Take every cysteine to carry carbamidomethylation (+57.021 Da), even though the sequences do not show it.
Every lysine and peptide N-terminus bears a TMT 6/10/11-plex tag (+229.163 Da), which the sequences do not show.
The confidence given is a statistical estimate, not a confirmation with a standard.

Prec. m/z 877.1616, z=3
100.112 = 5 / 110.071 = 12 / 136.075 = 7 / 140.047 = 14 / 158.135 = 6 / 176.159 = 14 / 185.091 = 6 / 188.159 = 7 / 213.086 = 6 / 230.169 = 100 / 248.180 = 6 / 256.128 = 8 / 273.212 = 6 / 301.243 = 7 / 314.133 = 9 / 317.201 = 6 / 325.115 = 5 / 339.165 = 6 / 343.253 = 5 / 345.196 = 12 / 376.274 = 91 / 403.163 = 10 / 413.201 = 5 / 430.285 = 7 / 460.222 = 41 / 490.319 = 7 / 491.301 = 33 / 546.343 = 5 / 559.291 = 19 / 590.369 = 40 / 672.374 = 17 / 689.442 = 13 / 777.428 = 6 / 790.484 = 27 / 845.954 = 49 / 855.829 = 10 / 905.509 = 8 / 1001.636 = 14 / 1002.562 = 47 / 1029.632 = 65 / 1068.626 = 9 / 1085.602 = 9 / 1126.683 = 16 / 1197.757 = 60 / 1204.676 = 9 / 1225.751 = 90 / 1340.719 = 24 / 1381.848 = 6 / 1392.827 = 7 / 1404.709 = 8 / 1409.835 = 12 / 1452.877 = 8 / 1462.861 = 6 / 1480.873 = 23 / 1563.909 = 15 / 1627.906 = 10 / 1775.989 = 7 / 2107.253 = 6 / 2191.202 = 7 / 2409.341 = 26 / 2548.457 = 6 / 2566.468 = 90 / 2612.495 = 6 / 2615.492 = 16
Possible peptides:
- DDVIKPVPSAM(+15.99)PDTVVDK (confidence 99%)
Molecular formula: C108[13C]12H200N23[15N]3O36S
Theoretical neutral mass: 2628.4653 Da
Precursor error: -0.9 ppm
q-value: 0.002
Species: Nematostella vectensis
Observed mass: 2628.463 Da
Order not shown by the fragments: P8-S9
Fragment ions: {"internal PS": 185.091, "internal PD": 213.086, "cleaved tag": 230.169, "internal PSA": 256.128, "internal PDT": 314.133, "a1": 317.201, "b1": 345.196, "y1": 376.274, "internal PSAM(+15.99)": 403.163, "internal PDTV": 413.201, "b2": 460.222, "y2": 491.301, "b3": 559.291, "y3": 590.369, "b4": 672.374, "y4": 689.442, "y5": 790.484, "prec-CH4SO+++": 855.829, "y6": 905.509, "a5": 1001.636, "y7": 1002.562, "b5": 1029.632, "y8-CH4SO": 1085.602, "b6": 1126.683, "a7": 1197.757, "b7": 1225.751, "y11-CH4SO": 1340.719, "a9": 1381.848, "y11": 1404.709, "b9": 1409.835, "a10": 1452.877, "b10-H2O": 1462.861, "b10": 1480.873, "b11-CH4SO": 1563.909, "b11": 1627.906, "b13-CH4SO": 1775.989}

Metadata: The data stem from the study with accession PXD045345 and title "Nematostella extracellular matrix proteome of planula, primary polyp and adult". The specimen is from Nematostella vectensis. Recorded for this sample: material: decellularized mesoglea (extracellular matrix). Digested with trypsin. MS/MS acquired on Q Exactive.